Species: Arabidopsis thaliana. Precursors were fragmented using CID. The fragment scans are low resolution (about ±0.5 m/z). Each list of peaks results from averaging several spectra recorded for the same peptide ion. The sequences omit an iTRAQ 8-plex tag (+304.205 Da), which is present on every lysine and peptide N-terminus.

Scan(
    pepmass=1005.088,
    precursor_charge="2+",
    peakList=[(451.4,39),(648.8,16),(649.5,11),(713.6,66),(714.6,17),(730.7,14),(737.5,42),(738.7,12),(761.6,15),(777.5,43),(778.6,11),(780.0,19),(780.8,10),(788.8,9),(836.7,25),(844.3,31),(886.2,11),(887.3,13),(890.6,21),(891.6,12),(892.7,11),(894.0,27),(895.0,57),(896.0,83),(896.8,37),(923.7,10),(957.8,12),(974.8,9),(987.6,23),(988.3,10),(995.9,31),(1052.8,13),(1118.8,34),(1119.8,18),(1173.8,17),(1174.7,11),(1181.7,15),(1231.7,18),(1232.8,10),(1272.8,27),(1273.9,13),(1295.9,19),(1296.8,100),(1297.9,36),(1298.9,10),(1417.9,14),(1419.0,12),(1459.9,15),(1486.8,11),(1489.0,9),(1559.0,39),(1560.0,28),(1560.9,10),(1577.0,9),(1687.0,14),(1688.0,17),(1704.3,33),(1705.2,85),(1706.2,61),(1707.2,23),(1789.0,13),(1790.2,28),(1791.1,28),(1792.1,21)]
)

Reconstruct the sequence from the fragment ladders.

For precursor m/z 1005.088 and charge 2+: neutral mass 2008.161 Da.

The y-ion series, read from the C-terminus, with a start of 19.018 (water plus a proton):
y1 451.4: +432.4 = K(+304.21)
y3 713.6: +262.2 = a mass that would fit D + F, or D + M(+15.99), or M + M, or V + Y
y ion 1173.8: +460.2 = a gap that this step does not resolve
y ion 1272.8: +99.0 = V
From: last y ion; to: whole peptide (MH+); difference: 736.4 = K(+304.21) with the terminal +304.21

b ions: N-terminus first, starting mass one proton (1.007):
b1 737.5: +736.5 = K(+304.21) with the terminal +304.21
b2 836.7: +99.2 = V
b3 923.7: +87.0 = S
b4 1052.8: +129.1 = E
b5 1181.7: +128.9 = E
b6 1296.8: +115.1 = D
b7 1459.9: +163.1 = Y
b8 1559.0: +99.1 = V
MH+ - H2O - last b ion: 432.2 = K(+304.21)

This spectrum was matched to KVSEEDYVK, which has a computed mass of 2008.161 Da.

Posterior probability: 0.99
Interpreted peaks: 1296.8 (b6); 713.6 (y3); 737.5 (b1); 451.4 (y1); 1559.0 (b8); 1297.9 (b6 M+1); 995.9 (prec-H2O(2+)); 1560.0 (b8 M+1); 1272.8 (y8); 836.7 (b2); 780.0 (b8(2+)); 1173.8 (y7); 714.6 (y3 M+1); 1181.7 (b5); 1459.9 (b7); 1052.8 (b4); 1273.9 (y8 M+1); 738.7 (b1 M+1); 1174.7 (y7 M+1); 923.7 (b3)